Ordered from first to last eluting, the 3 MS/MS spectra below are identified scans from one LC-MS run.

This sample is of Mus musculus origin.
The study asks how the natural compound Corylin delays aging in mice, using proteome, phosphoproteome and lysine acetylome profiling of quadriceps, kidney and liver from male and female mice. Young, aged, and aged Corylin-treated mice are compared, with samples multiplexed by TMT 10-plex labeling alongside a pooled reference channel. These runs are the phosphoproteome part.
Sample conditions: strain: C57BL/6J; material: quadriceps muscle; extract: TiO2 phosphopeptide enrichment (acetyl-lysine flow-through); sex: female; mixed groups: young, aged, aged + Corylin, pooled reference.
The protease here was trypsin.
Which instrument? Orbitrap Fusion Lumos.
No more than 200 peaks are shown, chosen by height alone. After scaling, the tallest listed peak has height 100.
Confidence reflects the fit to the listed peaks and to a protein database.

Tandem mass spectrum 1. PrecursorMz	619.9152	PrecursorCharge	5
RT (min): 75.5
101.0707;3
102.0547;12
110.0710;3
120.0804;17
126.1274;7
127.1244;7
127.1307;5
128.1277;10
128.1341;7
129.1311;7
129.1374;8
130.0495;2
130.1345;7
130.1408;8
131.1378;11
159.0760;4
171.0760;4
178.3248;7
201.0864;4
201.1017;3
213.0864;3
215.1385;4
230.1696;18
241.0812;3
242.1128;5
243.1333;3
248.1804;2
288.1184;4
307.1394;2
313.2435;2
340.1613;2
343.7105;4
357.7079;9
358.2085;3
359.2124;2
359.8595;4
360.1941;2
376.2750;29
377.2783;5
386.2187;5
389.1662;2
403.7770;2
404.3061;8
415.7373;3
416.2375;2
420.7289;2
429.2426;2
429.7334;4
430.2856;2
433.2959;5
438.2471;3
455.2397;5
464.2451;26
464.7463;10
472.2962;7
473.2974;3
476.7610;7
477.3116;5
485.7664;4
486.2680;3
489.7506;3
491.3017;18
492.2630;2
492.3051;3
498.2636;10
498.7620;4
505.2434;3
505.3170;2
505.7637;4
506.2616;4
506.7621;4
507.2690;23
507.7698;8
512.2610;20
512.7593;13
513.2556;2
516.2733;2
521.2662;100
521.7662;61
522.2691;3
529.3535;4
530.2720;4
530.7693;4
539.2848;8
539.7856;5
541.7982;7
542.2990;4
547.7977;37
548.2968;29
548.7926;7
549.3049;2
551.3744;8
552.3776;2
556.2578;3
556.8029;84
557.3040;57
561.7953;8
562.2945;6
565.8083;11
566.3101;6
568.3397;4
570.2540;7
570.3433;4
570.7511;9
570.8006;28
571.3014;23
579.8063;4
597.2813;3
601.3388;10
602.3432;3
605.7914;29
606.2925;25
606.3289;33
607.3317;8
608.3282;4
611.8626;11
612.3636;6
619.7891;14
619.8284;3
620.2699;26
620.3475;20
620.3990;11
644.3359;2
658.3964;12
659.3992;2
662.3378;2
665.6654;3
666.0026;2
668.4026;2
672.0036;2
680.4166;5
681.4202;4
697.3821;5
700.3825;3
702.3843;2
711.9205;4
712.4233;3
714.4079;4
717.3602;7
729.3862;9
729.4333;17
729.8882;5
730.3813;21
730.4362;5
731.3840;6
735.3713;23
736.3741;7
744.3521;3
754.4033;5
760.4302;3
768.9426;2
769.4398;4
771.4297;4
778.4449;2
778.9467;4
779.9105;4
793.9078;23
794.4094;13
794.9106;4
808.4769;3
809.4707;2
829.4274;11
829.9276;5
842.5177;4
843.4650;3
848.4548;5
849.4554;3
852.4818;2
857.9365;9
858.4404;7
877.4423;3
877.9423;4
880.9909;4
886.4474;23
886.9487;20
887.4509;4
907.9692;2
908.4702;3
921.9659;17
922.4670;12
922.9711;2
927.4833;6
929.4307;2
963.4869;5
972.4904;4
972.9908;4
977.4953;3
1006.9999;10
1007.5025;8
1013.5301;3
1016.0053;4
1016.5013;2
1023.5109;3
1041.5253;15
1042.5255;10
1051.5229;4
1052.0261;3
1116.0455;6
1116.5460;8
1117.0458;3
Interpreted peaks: 376.2750 = y1 +K(tmt); 491.3017 = y2 +N(deam); 472.2962 = b2 +(tmt)-EL; 601.3388 = b3 +E; 730.3813 = b4 +E; 843.4650 = b5 +I; 729.3862 = b10++; 793.9078 = b11++ +E; 829.4274 = b12++ +A; 857.9365 = b13++ +G; 886.4474 = b14++ +G; 921.9659 = b15++ +A; 972.4904 = b16++ +T; 1016.0053 = b17++ +S; 1051.5229 = b18++ +A; 1041.5253 = b7-H2O; 877.4423 = b14-H2O++; 963.4869 = b16-H2O++; 1006.9999 = b17-H2O++; 702.3843 = a4; 486.2680 = internal-ISER; 101.0707 = immonium Q; 102.0547 = immonium E; 230.1696 = intact tag; 126.1274 = tag reporter; 127.1244 = tag reporter; 127.1307 = tag reporter; 128.1277 = tag reporter; 128.1341 = tag reporter; 129.1311 = tag reporter; 129.1374 = tag reporter; 130.1345 = tag reporter; 130.1408 = tag reporter; 131.1378 = tag reporter; 377.2783 = y1 isotope; 473.2974 = b2 isotope; 492.3051 = y2 isotope; 602.3432 = b3 isotope; 729.8882 = b10++ isotope; 731.3840 = b4 isotope; 794.4094 = b11++ isotope; 794.9106 = b11++ 2nd isotope; 829.9276 = b12++ isotope; 858.4404 = b13++ isotope; 877.9423 = b14-H2O++ isotope; 886.9487 = b14++ isotope; 887.4509 = b14++ 2nd isotope; 922.4670 = b15++ isotope; 922.9711 = b15++ 2nd isotope; 972.9908 = b16++ isotope; 1007.5025 = b17-H2O++ isotope; 1016.5013 = b17++ isotope; 1042.5255 = b7-H2O isotope; 1052.0261 = b18++ isotope
Possible peptides:
  (tmt)-ELEEISERLEEAGGATSAQVEM(ox)N(deam)K(tmt), 85%
Modified residues: a TMT 6/10/11-plex tag on the N-terminus, oxidation on M22, deamidation on N23 and a TMT 6/10/11-plex tag on K24
Molecular formula: C123[13C]8H217N31[15N]2O50S
Mass error: +0.5 ppm
Share of listed intensity explained: 27%
Backbone bonds with an ion: 15 of 23

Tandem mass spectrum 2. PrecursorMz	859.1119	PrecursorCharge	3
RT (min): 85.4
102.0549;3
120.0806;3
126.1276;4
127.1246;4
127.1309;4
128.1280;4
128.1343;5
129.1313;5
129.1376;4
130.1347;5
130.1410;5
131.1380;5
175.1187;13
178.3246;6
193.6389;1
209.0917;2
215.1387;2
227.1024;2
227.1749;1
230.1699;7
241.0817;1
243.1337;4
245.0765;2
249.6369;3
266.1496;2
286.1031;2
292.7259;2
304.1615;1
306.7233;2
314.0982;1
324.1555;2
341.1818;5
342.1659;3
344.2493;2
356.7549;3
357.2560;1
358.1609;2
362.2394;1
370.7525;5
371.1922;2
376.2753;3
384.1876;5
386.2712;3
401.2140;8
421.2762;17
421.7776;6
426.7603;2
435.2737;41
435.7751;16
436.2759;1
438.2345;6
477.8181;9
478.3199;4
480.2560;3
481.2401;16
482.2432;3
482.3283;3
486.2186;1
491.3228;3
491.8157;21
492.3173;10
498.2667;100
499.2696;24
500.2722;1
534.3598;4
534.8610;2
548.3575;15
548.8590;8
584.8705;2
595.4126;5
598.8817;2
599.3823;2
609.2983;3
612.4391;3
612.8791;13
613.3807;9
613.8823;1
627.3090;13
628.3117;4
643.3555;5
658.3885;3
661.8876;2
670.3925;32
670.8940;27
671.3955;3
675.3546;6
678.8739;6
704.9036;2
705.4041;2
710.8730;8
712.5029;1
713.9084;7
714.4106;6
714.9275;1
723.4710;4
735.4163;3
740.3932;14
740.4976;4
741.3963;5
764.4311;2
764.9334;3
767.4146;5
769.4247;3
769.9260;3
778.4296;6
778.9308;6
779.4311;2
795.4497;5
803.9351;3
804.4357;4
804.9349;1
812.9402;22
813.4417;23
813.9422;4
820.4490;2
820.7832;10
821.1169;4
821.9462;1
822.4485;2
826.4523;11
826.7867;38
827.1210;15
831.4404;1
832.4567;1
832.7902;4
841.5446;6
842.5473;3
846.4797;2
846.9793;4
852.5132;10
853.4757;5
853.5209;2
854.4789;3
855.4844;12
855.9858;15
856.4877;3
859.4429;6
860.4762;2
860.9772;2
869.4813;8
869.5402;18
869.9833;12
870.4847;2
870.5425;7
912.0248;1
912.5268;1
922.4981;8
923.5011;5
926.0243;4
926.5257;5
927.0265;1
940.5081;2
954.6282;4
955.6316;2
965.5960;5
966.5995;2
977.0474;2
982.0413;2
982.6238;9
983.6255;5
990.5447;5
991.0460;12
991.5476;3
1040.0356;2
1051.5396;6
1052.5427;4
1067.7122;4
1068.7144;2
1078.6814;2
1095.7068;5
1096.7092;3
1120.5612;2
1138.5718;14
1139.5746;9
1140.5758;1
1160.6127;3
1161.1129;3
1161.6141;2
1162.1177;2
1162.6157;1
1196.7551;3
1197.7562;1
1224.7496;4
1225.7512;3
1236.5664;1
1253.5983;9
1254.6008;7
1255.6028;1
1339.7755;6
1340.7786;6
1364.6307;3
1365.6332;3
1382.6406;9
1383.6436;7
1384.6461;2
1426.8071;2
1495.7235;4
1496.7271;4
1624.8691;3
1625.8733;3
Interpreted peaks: 175.1187 = y1 +R; 304.1615 = y2 +E; 401.2140 = y3 +P; 498.2667 = y4 +P; 249.6369 = y4++; 627.3090 = y5 +E; 740.3932 = y6 +L; 853.4757 = y7 +L; 940.5081 = y8 +S; 386.2712 = b1 +(tmt)-R; 193.6389 = b1++; 612.4391 = b3 +LL; 306.7233 = b3++; 740.4976 = b4 +Q; 370.7525 = b4++; 869.5402 = b5 +E; 435.2737 = b5++; 982.6238 = b6 +I; 491.8157 = b6++; 1095.7068 = b7 +L; 548.3575 = b7++; 1224.7496 = b8 +E; 612.8791 = b8++; 1339.7755 = b9 +N(deam); 670.3925 = b9++; 384.1876 = y3-NH3; 480.2560 = y4-H2O; 481.2401 = y4-NH3; 609.2983 = y5-H2O; 922.4981 = y8-H2O; 1051.5396 = y9-H2O; 1138.5718 = y10-H3PO4; 1253.5983 = y11-H3PO4; 1382.6406 = y12-H3PO4; 1495.7235 = y13-H3PO4; 482.3283 = b2-NH3; 595.4126 = b3-NH3; 723.4710 = b4-NH3; 362.2394 = b4-NH3++; 852.5132 = b5-NH3; 426.7603 = b5-NH3++; 965.5960 = b6-NH3; 1078.6814 = b7-NH3; 704.9036 = b10-H3PO4++; 769.4247 = b11-H3PO4++; 1624.8691 = b12-H3PO4; 812.9402 = b12-H3PO4++; 869.4813 = b13-H3PO4++; 926.0243 = b14-H3PO4++; 990.5447 = b15-H3PO4++; 712.5029 = a4; 841.5446 = a5; 954.6282 = a6; 1067.7122 = a7; 1196.7551 = a8; 826.4523 = parent-H3PO4+++; 209.0917 = internal-EP-H2O; 215.1387 = internal-EI-CO; 227.1024 = internal-EP; 227.1749 = internal-LL; 243.1337 = internal-EI; 245.0765 = internal-EN(deam); 324.1555 = internal-EPP; 358.1609 = internal-LEN(deam); 371.1922 = internal-LQE; 102.0549 = immonium E; 230.1699 = intact tag; 126.1276 = tag reporter; 127.1246 = tag reporter; 127.1309 = tag reporter; 128.1280 = tag reporter; 128.1343 = tag reporter; 129.1313 = tag reporter; 129.1376 = tag reporter; 130.1347 = tag reporter; 130.1410 = tag reporter; 131.1380 = tag reporter; 435.7751 = b5++ isotope; 436.2759 = b5++ 2nd isotope; 482.2432 = y4-NH3 isotope; 492.3173 = b6++ isotope; 499.2696 = y4 isotope; 500.2722 = y4 2nd isotope; 548.8590 = b7++ isotope; 613.3807 = b8++ isotope; 613.8823 = b8++ 2nd isotope; 628.3117 = y5 isotope; 670.8940 = b9++ isotope; 671.3955 = b9++ 2nd isotope; 705.4041 = b10-H3PO4++ isotope; 741.3963 = y6 isotope; 769.9260 = b11-H3PO4++ isotope; 813.4417 = b12-H3PO4++ isotope; 813.9422 = b12-H3PO4++ 2nd isotope; 842.5473 = a5 isotope; 853.5209 = b5-NH3 isotope; 854.4789 = y7 isotope; 869.9833 = b13-H3PO4++ isotope; 870.4847 = b13-H3PO4++ 2nd isotope; 870.5425 = b5 isotope; 923.5011 = y8-H2O isotope; 926.5257 = b14-H3PO4++ isotope; 927.0265 = b14-H3PO4++ 2nd isotope; 955.6316 = a6 isotope; 966.5995 = b6-NH3 isotope; 983.6255 = b6 isotope; 1052.5427 = y9-H2O isotope; 1068.7144 = a7 isotope; 1096.7092 = b7 isotope; 1139.5746 = y10-H3PO4 isotope; 1140.5758 = y10-H3PO4 2nd isotope; 1197.7562 = a8 isotope; 1225.7512 = b8 isotope; 1254.6008 = y11-H3PO4 isotope; 1255.6028 = y11-H3PO4 2nd isotope; 1340.7786 = b9 isotope; 1383.6436 = y12-H3PO4 isotope; 1384.6461 = y12-H3PO4 2nd isotope; 1496.7271 = y13-H3PO4 isotope; 1625.8733 = b12-H3PO4 isotope
Possible peptides:
  (tmt)-RLLQEILEN(deam)S(ph)ESLLEPPER, 90%
Modified residues: a TMT 6/10/11-plex tag on the N-terminus, deamidation on N9 and phosphorylation on S10
Molecular formula: C106[13C]4H185N27[15N]O40P
Mass error: -0.2 ppm
Share of listed intensity explained: 71%
Backbone bonds with an ion: 16 of 18

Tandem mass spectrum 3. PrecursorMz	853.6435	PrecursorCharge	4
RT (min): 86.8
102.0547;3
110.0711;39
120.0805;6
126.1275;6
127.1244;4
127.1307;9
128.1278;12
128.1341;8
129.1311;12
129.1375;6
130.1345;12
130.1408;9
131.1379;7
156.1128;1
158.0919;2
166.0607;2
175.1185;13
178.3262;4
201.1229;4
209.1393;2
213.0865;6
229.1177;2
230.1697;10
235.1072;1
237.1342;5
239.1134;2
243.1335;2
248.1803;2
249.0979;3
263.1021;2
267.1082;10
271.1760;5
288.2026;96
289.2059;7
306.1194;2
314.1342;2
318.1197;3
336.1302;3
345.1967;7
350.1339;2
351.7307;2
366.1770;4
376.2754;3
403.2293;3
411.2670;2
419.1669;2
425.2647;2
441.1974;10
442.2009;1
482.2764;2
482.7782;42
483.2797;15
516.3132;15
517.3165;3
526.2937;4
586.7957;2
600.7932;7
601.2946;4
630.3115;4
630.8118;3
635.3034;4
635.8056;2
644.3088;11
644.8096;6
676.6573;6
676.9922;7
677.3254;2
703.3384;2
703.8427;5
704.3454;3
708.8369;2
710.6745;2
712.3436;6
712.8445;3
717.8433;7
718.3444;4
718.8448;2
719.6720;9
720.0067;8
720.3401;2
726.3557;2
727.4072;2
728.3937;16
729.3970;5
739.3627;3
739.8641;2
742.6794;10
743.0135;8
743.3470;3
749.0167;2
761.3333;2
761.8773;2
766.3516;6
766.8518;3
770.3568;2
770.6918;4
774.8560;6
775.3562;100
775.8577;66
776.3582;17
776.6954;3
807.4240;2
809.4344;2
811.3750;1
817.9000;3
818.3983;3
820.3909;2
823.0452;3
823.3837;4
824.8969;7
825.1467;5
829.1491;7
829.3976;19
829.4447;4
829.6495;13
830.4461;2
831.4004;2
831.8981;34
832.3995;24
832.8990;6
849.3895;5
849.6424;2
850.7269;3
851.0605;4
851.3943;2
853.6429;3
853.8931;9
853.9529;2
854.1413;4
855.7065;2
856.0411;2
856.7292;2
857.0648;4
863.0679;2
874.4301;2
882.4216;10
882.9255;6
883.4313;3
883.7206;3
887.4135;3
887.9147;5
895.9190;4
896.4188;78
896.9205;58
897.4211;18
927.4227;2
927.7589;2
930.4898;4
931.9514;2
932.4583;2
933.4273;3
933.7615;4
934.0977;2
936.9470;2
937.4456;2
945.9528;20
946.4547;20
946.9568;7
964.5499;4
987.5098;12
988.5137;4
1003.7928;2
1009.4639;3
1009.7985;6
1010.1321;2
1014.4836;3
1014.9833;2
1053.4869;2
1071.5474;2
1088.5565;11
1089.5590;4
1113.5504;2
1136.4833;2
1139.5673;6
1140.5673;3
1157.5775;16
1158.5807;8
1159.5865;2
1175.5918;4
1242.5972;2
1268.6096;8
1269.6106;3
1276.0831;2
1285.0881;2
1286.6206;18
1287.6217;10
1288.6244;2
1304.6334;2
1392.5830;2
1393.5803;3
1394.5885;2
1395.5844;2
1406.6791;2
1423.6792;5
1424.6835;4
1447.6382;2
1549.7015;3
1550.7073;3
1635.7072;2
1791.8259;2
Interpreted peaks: 175.1185 = y1 +R; 288.2026 = y2 +I; 403.2293 = y3 +D; 516.3132 = y4 +I; 728.3937 = y6 +PN(deam); 829.4447 = y7 +T; 761.3333 = y13++; 345.1967 = b1 +(tmt)-D; 351.7307 = b2++ +K(tmt); 425.2647 = b3++ +F; 964.5499 = b4 +D; 482.7782 = b4++; 526.2937 = b5++ +S; 600.7932 = b6++ +C(mmts); 644.3088 = b7++ +S; 717.8433 = b8++ +F; 1549.7015 = b9 +D; 775.3562 = b9++; 831.8981 = b10++ +L; 1791.8259 = b11 +E; 896.4188 = b11++; 945.9528 = b12++ +V; 1014.4836 = b13++ +H; 676.6573 = b13+++; 719.6720 = b14+++ +E; 158.0919 = y1-NH3; 271.1760 = y2-NH3; 1157.5775 = y11-H3PO4; 1286.6206 = y12-H3PO4; 1423.6792 = y13-H3PO4; 712.3436 = y13-H3PO4++; 761.8773 = y14-H3PO4++; 635.3034 = b7-H2O++; 708.8369 = b8-H2O++; 766.3516 = b9-H2O++; 823.3837 = b10-NH3++; 887.4135 = b11-H2O++; 936.9470 = b12-H2O++; 829.1491 = parent-H3PO4++++; 849.3895 = parent-NH3++++; 853.6429 = parent++++; 201.1229 = internal-DL-CO; 209.1393 = internal-VH-CO; 213.0865 = internal-PN(deam); 229.1177 = internal-DL; 235.1072 = internal-SF; 237.1342 = internal-VH; 239.1134 = internal-HE-CO; 243.1335 = internal-LE; 249.0979 = internal-HE-H2O; 263.1021 = internal-FD; 267.1082 = internal-HE; 314.1342 = internal-TPN(deam); 350.1339 = internal-FDS; 366.1770 = internal-EVH; 441.1974 = internal-PN(deam)ID; 102.0547 = immonium E; 110.0711 = immonium H; 120.0805 = immonium F; 230.1697 = intact tag; 126.1275 = tag reporter; 127.1244 = tag reporter; 127.1307 = tag reporter; 128.1278 = tag reporter; 128.1341 = tag reporter; 129.1311 = tag reporter; 129.1375 = tag reporter; 130.1345 = tag reporter; 130.1408 = tag reporter; 131.1379 = tag reporter; 289.2059 = y2 isotope; 442.2009 = internal-PN(deam)ID isotope; 483.2797 = b4++ isotope; 517.3165 = y4 isotope; 601.2946 = b6++ isotope; 635.8056 = b7-H2O++ isotope; 644.8096 = b7++ isotope; 676.9922 = b13+++ isotope; 677.3254 = b13+++ 2nd isotope; 712.8445 = y13-H3PO4++ isotope; 718.3444 = b8++ isotope; 718.8448 = b8++ 2nd isotope; 720.0067 = b14+++ isotope; 720.3401 = b14+++ 2nd isotope; 729.3970 = y6 isotope; 766.8518 = b9-H2O++ isotope; 775.8577 = b9++ isotope; 776.3582 = b9++ 2nd isotope; 829.3976 = parent-H3PO4++++ isotope; 829.6495 = parent-H3PO4++++ 2nd isotope; 830.4461 = y7 isotope; 832.3995 = b10++ isotope; 832.8990 = b10++ 2nd isotope; 849.6424 = parent-NH3++++ isotope; 853.8931 = parent++++ isotope; 854.1413 = parent++++ 2nd isotope; 887.9147 = b11-H2O++ isotope; 896.9205 = b11++ isotope; 897.4211 = b11++ 2nd isotope; 937.4456 = b12-H2O++ isotope; 946.4547 = b12++ isotope; 946.9568 = b12++ 2nd isotope; 1014.9833 = b13++ isotope; 1158.5807 = y11-H3PO4 isotope; 1159.5865 = y11-H3PO4 2nd isotope; 1287.6217 = y12-H3PO4 isotope; 1288.6244 = y12-H3PO4 2nd isotope; 1424.6835 = y13-H3PO4 isotope; 1550.7073 = b9 isotope
Possible peptides:
  (tmt)-DK(tmt)FDSC(mmts)SFDLEVHESTGT(ph)TPN(deam)IDIR, 90%
Modified residues: a TMT 6/10/11-plex tag on the N-terminus, a TMT 6/10/11-plex tag on K2, methylthio (MMTS) blocking on C6, phosphorylation on T18 and deamidation on N21
Molecular formula: C137[13C]8H226N33[15N]2O53PS2
Mass error: -0.1 ppm
Share of listed intensity explained: 80%
Backbone bonds with an ion: 20 of 24